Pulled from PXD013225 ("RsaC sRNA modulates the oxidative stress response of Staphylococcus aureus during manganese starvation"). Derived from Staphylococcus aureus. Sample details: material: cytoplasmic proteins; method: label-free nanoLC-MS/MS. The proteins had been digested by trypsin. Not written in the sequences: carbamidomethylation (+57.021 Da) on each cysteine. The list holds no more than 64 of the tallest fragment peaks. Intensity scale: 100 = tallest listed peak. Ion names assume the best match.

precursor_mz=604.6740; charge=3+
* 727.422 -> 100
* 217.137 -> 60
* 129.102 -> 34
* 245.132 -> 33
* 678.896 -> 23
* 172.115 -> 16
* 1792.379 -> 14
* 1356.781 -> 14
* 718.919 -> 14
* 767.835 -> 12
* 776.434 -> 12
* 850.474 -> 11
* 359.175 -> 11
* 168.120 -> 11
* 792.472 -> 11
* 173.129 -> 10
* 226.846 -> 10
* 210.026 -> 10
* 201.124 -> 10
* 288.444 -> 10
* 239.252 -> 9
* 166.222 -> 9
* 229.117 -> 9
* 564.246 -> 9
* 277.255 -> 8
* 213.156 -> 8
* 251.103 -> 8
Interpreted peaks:
1356.781	y12
678.896	y12^2
727.422	y13^2 +P
245.132	b2 +ML
359.175	b3 +N
129.102	y1-H2O
217.137	a2
Peptide matches:
1) MLNPPLNQLTSQIKSK, probability 0.60
Precursor neutral mass: 1811.000 Da